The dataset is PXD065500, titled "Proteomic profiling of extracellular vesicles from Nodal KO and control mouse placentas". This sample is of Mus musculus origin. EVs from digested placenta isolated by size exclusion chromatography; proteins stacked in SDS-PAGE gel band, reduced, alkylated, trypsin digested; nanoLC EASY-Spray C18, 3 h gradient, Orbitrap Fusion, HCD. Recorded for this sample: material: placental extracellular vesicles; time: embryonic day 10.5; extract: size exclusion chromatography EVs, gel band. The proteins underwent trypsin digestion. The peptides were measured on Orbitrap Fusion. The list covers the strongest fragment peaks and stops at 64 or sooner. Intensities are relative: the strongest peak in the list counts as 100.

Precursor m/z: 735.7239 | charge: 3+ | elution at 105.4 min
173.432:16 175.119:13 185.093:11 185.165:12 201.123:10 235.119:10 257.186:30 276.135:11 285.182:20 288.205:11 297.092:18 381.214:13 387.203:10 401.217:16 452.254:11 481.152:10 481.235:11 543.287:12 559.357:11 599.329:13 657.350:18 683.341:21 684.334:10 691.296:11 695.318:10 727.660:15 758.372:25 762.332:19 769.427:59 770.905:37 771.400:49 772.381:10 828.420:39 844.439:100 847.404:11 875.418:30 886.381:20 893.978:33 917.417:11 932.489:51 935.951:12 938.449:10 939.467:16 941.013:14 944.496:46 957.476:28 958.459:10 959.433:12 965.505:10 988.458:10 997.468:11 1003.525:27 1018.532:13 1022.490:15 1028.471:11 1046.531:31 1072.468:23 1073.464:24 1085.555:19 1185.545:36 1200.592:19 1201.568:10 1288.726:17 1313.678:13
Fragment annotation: 175.119 y(1), 201.123 TV internal, 276.135 FAG internal, 288.205 y(2), 401.217 b(4)-H2O, 543.287 y(10)++, 599.329 y(5)-H2O, 657.350 y(12)++, 770.905 y(15)++, 771.400 y(7), 828.420 y(8), 844.439 y(16)++, 893.978 y(17)++, 939.467 y(9)-H2O, 944.496 y(18)++, 957.476 y(9), 1046.531 y(20)++, 1085.555 y(10), 1200.592 y(11), 1313.678 y(12)
Candidate sequences:
1. LGFTVFAGVLDKEGPGAEELR, probability 0.99
Intensity explained: 42% | From protein: Estradiol 17-beta-dehydrogenase 2 (Hsd17b2, P51658) | Protein positions: 106-126 | Observed mass: 2204.150 Da | Residues whose order the peaks leave open: G2-F3, A7-V9, P15-E19